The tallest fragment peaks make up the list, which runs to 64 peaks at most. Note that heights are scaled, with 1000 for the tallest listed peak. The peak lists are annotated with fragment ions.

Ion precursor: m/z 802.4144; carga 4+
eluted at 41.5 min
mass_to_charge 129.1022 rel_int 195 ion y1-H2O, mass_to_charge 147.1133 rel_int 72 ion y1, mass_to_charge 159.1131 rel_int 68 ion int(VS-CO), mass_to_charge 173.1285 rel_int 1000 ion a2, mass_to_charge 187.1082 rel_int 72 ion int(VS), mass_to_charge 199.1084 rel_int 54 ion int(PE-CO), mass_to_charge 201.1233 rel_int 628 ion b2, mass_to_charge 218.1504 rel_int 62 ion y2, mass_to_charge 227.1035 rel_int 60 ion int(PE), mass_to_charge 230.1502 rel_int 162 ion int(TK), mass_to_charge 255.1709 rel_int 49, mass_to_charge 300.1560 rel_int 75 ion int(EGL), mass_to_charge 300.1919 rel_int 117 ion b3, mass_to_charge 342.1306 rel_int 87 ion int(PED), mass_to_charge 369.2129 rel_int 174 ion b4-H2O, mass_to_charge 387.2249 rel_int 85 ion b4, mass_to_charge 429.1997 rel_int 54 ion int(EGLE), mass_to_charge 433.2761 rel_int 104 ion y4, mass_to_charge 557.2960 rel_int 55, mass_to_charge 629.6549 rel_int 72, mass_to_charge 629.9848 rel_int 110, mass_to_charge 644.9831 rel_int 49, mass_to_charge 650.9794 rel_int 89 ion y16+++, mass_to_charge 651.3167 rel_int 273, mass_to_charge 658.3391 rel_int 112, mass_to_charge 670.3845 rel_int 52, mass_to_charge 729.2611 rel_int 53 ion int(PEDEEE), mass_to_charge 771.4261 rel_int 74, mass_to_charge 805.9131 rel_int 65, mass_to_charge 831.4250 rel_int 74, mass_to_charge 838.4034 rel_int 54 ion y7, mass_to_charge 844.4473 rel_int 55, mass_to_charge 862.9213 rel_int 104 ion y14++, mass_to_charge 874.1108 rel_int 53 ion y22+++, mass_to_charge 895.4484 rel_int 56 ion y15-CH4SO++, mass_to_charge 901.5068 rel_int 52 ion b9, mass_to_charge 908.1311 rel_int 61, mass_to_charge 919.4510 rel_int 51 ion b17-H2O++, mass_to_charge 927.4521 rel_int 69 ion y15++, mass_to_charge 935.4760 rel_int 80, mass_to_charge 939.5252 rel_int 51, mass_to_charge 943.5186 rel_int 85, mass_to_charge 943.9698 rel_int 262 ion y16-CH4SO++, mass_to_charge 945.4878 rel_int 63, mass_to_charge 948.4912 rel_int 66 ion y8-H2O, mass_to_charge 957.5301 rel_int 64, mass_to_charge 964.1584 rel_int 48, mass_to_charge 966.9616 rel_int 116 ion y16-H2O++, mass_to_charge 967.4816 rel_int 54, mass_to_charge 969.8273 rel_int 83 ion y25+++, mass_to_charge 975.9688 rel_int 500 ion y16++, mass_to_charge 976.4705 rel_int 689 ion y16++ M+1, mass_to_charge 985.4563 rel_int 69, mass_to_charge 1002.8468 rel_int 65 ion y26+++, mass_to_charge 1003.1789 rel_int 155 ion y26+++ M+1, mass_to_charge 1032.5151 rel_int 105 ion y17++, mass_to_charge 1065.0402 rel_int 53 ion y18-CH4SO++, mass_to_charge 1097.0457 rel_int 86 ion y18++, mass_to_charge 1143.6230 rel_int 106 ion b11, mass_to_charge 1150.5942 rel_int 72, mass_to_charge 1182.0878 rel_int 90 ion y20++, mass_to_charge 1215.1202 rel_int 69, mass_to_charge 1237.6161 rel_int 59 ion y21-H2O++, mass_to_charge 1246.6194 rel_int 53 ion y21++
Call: SLVSVTKEGLELPEDEEEKKKM(ox)EESKAK
Confidence: very strong, 99%
Modifications: oxidation on M22; Organism: Homo sapiens

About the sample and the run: The origin of the sample is Homo sapiens. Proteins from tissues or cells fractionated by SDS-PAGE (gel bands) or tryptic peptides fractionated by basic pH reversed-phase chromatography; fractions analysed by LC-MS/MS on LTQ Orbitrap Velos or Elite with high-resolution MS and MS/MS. Recorded for this sample: clinical group: histologically normal; time: fetal; material: ovary; extract: basic reversed-phase peptide fractionation; method: basic reversed-phase fractionation, LTQ Orbitrap Elite; fraction: 01. Digestion protease: trypsin. Note that fragmentation was by HCD.